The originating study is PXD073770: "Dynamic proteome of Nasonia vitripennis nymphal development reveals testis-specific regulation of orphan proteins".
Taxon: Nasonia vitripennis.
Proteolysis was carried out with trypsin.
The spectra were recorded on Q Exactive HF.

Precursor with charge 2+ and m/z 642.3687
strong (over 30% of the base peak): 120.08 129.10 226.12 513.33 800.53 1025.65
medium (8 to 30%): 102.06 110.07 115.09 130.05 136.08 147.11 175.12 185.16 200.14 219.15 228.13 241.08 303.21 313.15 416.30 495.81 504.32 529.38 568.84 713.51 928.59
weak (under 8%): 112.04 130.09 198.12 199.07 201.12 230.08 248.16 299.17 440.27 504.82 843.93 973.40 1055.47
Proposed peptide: [+42.0106]-SEPQSALLLRK (confident)
Modified residues: acetylation on the N-terminus
Molecular formula: C56H98N16O18
Calculated monoisotopic mass: 1282.7245 Da
Intensity explained: 66%
Organism: Nasonia vitripennis
Annotation:
| m/z | ion |
|---|---|
| 147.11 | y1 +K |
| 303.21 | y2 +R |
| 416.30 | y3 +L |
| 529.38 | y4 +L |
| 713.51 | y6 +AL |
| 800.53 | y7 +S |
| 928.59 | y8 +Q |
| 1025.65 | y9 +P |
| 513.33 | y9++ |
| 130.05 | b1 +[+42.0106]-S |
| 129.10 | y1-H2O |
| 130.09 | y1-NH3 |
| 504.32 | y9-H2O++ |
| 504.82 | y9-NH3++ |
| 568.84 | y10-H2O++ |
| 241.08 | b2-H2O |
| 102.06 | a1 |
| 198.12 | int PQ-CO |
| 226.12 | int PQ |
| 313.15 | int PQS |